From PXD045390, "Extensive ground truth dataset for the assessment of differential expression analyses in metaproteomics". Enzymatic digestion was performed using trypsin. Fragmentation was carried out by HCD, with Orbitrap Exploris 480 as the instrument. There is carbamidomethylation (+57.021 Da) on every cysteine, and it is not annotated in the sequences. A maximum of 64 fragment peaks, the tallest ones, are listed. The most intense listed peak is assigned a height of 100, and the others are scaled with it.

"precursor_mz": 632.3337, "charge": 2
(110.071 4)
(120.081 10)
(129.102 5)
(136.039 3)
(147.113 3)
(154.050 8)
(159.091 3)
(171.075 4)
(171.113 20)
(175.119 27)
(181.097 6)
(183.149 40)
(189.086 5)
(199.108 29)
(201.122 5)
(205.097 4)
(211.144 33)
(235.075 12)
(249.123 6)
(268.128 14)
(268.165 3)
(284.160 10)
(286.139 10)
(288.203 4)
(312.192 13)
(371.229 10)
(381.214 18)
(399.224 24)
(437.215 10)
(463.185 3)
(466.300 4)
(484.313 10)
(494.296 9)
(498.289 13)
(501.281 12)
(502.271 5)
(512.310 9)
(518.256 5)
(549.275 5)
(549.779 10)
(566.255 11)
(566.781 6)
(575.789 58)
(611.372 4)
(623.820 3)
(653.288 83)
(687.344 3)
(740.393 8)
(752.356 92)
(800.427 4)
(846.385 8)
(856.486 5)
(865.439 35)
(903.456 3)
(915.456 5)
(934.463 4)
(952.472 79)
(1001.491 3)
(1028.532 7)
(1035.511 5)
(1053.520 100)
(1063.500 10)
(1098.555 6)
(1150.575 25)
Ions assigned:
* 175.119 = y1
* 437.215 = y3
* 566.255 = y4
* 653.288 = y5
* 752.356 = y6
* 865.439 = y7
* 952.472 = y8
* 1053.520 = y9
* 1150.575 = y10
* 575.789 = y10^2
* 211.144 = b2
* 312.192 = b3
* 399.224 = b4
* 512.310 = b5
* 611.372 = b6
* 934.463 = y8-H2O
* 1035.511 = y9-H2O
* 518.256 = y9-H2O^2
* 566.781 = y10-H2O^2
* 381.214 = b4-H2O
* 494.296 = b5-H2O
* 183.149 = a2
* 371.229 = a4
* 484.313 = a5
* 623.820 = precursor-NH3^2
* 171.075 = internal TS-H2O
* 171.113 = internal PT-CO
* 181.097 = internal PT-H2O
* 189.086 = internal TS
* 199.108 = internal PT
* 201.122 = internal SL
* 268.128 = internal PTS-H2O
* 286.139 = internal PTS
* 498.289 = internal PTSLV
* 120.081 = immonium F
Hits:
  LPTSLVSEFDR (confidence 99%)
Modifications: none; Formula: C56H90N14O19; Calculated mass: 1262.6507 Da; Mass error: +1.7 ppm; Matched intensity: 83%; Bond coverage: 9 of 10; Residues the ladder does not order: F9-D10